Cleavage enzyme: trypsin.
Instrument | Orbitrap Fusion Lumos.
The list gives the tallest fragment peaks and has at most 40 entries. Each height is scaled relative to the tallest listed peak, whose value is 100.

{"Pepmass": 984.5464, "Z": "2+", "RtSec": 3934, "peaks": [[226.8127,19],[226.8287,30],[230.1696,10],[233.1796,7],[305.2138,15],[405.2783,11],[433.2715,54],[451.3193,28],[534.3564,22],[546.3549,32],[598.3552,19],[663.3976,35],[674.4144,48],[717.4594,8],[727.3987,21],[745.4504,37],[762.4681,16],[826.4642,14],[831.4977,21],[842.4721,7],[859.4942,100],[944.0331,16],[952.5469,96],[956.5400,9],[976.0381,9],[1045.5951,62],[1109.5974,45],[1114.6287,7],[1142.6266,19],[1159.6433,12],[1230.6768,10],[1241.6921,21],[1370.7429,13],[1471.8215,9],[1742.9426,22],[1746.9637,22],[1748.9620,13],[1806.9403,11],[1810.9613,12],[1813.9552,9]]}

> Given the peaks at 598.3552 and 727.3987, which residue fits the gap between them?
The gap amounts to 129.0435; the matching residue is glutamate (E) at residue mass 129.0426.

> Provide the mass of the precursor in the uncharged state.
In daltons, 1967.078, from (m/z − 1.00728) × 2.

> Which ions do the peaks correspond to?
305.2138,whole tag
405.2783,a1+
433.2715,b1+
451.3193,y1+
534.3564,y2-CH4SO+
546.3549,b2+
598.3552,y2+
663.3976,y3-CH4SO+
674.4144,b3+
717.4594,a4+
727.3987,y3+
745.4504,b4+
762.4681,y4-CH4SO+
826.4642,y4+
831.4977,a5+
842.4721,b5-NH3+
859.4942,b5+
952.5469,p-CH4SO++
956.5400,b6+
976.0381,p-NH3++
1045.5951,y6-CH4SO+
1109.5974,y6+
1114.6287,a7+
1142.6266,b7+
1159.6433,y7-CH4SO+
1230.6768,y8-CH4SO+
1241.6921,b8+
1370.7429,b9+
1471.8215,y10-CH4SO+

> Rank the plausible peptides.
[TMTpro]-QLQANPWVEM[Oxidation]K[TMTpro]
Estimated confidence: 99%
Competing matches: none

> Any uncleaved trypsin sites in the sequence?
No.

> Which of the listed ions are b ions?
b1, b2, b3, b4, b5, b6, b7, b8 and b9.

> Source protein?
Small ribosomal subunit protein bS1 (rpsA, Q6MP05), residues 381 to 391.